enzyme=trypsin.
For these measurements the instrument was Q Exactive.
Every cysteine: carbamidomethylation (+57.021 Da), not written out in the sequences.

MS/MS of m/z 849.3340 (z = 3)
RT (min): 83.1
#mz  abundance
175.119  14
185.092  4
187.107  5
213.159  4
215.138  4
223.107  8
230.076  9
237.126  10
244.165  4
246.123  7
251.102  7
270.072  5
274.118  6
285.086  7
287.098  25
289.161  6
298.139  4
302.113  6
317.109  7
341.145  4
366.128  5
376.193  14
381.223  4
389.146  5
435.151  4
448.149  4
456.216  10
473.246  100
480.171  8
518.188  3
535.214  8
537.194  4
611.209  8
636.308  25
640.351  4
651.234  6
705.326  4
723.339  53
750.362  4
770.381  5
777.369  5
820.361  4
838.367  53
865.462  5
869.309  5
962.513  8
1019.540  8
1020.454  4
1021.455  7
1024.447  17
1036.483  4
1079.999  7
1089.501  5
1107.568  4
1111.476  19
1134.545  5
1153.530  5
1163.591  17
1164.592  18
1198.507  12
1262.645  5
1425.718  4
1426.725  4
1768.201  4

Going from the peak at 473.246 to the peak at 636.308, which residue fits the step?
Measured gap 163.062 versus residue mass 163.063: a match to tyrosine (Y).

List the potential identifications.
YSDNMSGGGYDNSSSWDSYPSGGR (high, 99%)

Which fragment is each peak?
473.246 = y(5), 838.367 = y(8), 723.339 = y(7), 636.308 = y(6), 1111.476 = y(10), 1024.447 = y(9), 175.119 = y(1), 376.193 = y(4), 1198.507 = y(11), 456.216 = y(5)-NH3, 237.126 = y(5)^2, 230.076 = int DN, 480.171 = b(4), 611.209 = b(5), 223.107 = a(2), 246.123 = int SW-CO, 317.109 = int SDN, 251.102 = b(2), 302.113 = int WD, 289.161 = y(3), 274.118 = int SW, 389.146 = int SWD, 366.128 = b(3), 869.309 = b(9), 820.361 = y(8)-H2O, 705.326 = y(7)-H2O, 448.149 = int SDNM, 185.092 = int PS

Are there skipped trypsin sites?
None were missed.